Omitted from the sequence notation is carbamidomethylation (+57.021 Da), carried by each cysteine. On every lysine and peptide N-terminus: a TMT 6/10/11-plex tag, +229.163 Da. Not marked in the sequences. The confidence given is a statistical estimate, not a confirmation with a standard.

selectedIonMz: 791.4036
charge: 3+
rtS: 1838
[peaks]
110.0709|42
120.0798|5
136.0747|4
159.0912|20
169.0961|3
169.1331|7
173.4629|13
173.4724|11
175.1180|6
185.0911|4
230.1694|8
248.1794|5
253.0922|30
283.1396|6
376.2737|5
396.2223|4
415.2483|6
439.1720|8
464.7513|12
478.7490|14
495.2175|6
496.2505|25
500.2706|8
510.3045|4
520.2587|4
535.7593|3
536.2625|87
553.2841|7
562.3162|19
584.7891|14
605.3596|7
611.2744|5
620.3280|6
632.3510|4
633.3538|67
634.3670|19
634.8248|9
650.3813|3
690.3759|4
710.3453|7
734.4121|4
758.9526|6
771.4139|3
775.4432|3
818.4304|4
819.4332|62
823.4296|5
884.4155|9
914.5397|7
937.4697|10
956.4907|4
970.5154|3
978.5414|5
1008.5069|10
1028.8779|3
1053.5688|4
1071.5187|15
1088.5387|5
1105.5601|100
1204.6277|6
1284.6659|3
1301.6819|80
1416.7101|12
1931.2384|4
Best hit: GGAFAWHDPVPANLVDSFSR
Confidence in the match: very high
Lower-ranked matches: -
PTMs: only the fixed ones | Monoisotopic mass: 2371.1912 Da | Mass error: -0.9 ppm | Explained intensity: 79% | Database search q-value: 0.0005 | Observed mass: 2371.189 Da
Fragment ions:
- 110.07: imm H
- 120.08: imm F
- 159.09: imm W
- 169.10: internal PA
- 175.12: y1
- 230.17: tag ion
- 253.09: internal HD
- 283.14: internal PAN
- 396.22: internal PANL
- 415.25: b3
- 439.17: internal WHD
- 478.75: b7^2+
- 496.25: y4
- 536.26: b8^2+
- 553.28: y10^2+
- 562.32: b4
- 584.79: b9^2+
- 605.36: a5
- 611.27: y5
- 633.35: b5
- 710.35: y6
- 819.43: b6
- 823.43: y7
- 937.47: y8
- 956.49: b7
- 1008.51: y9
- 1071.52: b8
- 1088.54: y10-NH3
- 1105.56: y10
- 1204.63: y11
- 1284.67: y12-NH3
- 1301.68: y12
- 1416.71: y13

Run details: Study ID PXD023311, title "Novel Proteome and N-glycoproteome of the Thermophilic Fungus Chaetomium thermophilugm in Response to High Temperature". Species sampled: Thermochaetoides thermophila. The sample: strain: CGMCC 3.17990; material: mycelium; medium: CCM medium; time: 3 days growth; temperature: 30, 50 and 55 °C mixed in one TMT set; fraction: 12. The protease used was trypsin. Acquisition details: instrument Q Exactive Plus, fragmentation HCD.